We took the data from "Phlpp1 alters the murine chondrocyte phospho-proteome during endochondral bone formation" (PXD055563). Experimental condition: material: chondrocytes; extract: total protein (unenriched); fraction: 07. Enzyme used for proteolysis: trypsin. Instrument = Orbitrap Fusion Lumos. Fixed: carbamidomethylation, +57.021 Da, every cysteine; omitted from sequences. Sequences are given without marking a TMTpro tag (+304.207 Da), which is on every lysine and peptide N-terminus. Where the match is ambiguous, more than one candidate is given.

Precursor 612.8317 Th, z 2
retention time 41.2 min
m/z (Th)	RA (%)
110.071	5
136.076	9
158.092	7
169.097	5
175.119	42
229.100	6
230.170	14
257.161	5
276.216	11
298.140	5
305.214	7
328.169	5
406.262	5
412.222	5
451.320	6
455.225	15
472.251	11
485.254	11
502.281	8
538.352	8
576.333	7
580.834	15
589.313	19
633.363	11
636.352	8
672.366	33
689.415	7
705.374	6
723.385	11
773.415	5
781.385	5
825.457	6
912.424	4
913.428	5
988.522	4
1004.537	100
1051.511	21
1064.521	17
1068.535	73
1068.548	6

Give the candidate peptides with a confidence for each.
TTESPMVR
How sure: 98%
Alternatives: nothing close

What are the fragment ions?
ion	m/z
y1-NH3	158.09
y1	175.12
y2-NH3	257.16
whole tag	305.21
int. PMV	328.17
b1	406.26
y4-NH3	485.25
y4	502.28
y5	589.31
b3	636.35
b4-H2O	705.37
b4	723.39

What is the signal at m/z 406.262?
At m/z 406.262 the ion is b1, which denotes the first residue (T), charge 1+.

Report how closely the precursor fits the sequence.
Calculated m/z: 612.8325; error: -1.3 ppm.

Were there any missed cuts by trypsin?
No missed cleavages.

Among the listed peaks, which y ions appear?
y1, y4 and y5.